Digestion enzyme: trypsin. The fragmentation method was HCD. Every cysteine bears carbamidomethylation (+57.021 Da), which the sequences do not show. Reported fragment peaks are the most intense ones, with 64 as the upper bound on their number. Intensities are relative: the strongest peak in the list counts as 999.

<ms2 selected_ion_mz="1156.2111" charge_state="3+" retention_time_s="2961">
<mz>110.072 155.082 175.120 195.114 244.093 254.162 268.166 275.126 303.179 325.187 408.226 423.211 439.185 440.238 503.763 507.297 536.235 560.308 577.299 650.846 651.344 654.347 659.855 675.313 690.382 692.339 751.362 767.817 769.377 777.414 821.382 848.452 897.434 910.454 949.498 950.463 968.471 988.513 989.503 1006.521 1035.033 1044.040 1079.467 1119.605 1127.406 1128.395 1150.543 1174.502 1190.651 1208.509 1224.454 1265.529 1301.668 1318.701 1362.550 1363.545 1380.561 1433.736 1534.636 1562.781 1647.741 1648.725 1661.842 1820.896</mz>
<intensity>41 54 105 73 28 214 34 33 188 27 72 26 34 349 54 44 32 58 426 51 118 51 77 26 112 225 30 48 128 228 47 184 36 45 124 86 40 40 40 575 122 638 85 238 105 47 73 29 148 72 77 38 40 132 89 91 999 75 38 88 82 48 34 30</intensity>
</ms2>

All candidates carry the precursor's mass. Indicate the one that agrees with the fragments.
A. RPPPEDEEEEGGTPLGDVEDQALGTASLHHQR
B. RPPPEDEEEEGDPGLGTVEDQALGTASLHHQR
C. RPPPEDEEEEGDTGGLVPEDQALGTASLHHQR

The peptide is RPPPEDEEEEGDPGLGTVEDQALGTASLHHQR (B). Series b and y, matched ions: 25 for A, 28 for B and 26 for C.

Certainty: 99%
Peak annotations:
110.072 → immonium H
155.082 → int(PG)
175.120 → y1
195.114 → int(PP)
244.093 → int(DQ)
254.162 → b2
268.166 → int(PGL)
275.126 → int(HH)
303.179 → y2
325.187 → int(PGLG)
423.211 → y3-NH3
439.185 → int(PPED)
440.238 → y3
503.763 → y9++
536.235 → int(PPPED)
560.308 → y10++
650.846 → y12-H2O++
651.344 → y12-NH3++
659.855 → y12++
675.313 → b6-NH3
690.382 → y5
692.339 → b6
767.817 → b14++
777.414 → y6
821.382 → b7
848.452 → y7
910.454 → y17++
949.498 → y8
988.513 → y9-H2O
989.503 → y9-NH3
1006.521 → y9
1035.033 → y20-H2O++
1044.040 → y20++
1079.467 → b9
1119.605 → y10
1150.543 → precursor-NH3+++
1190.651 → y11
1208.509 → b10
1265.529 → b11
1301.668 → y12-NH3
1318.701 → y12
1362.550 → b12-H2O
1363.545 → b12-NH3
1380.561 → b12
1433.736 → y13
1534.636 → b14
1562.781 → y14
1661.842 → y15